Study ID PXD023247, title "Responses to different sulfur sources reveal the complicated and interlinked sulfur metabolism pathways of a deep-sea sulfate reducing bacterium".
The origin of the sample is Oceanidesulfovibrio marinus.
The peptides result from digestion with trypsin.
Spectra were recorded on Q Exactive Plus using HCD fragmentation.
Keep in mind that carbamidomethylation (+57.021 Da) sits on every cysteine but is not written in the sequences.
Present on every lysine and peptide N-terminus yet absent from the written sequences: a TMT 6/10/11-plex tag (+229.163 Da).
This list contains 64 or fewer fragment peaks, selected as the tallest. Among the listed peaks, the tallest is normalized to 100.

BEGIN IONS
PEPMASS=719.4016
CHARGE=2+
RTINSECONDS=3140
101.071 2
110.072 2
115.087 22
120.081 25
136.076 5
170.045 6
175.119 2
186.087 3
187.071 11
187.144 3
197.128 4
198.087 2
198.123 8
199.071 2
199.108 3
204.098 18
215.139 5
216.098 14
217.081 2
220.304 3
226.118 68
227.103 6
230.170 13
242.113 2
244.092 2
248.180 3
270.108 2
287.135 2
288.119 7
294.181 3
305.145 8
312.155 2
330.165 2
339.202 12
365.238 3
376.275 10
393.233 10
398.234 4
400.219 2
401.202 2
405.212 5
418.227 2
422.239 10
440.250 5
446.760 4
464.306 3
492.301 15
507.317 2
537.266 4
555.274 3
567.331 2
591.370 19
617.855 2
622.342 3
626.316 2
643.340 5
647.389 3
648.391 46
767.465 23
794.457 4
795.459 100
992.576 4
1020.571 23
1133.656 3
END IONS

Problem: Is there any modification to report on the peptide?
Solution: Nope.

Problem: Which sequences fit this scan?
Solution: YVVGFPQLTNA
Assignment confidence: 0.99

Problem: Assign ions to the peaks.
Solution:
204.10	y2+
305.15	y3+
418.23	y4+
643.34	y6+
393.23	b1+
492.30	b2+
591.37	b3+
648.39	b4+
795.46	b5+
1020.57	b7+
1133.66	b8+
186.09	y2-H2O+
187.07	y2-NH3+
287.14	y3-H2O+
288.12	y3-NH3+
400.22	y4-H2O+
401.20	y4-NH3+
626.32	y6-NH3+
365.24	a1+
464.31	a2+
767.47	a5+
992.58	a7+
187.14	internal LT-CO
197.13	internal LT-H2O
198.09	internal TN-H2O
198.12	internal PQ-CO
215.14	internal LT
216.10	internal TN
226.12	internal PQ
339.20	internal PQL
440.25	internal PQLT
101.07	immonium Q
120.08	immonium F
136.08	immonium Y
230.17	tag ion

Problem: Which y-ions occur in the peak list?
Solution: y2, y3, y4 and y6.

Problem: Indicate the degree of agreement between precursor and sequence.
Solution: Calc. m/z 719.4006, error +1.4 ppm.

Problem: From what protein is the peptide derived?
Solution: Outer membrane homotrimeric porin (DQK91_00960, A0A6P1ZL49), residues 423 to 433.

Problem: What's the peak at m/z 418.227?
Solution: Ion: y4+. m/z: 418.227. Corresponds to the last 4 residues (LTNA), charge 1+.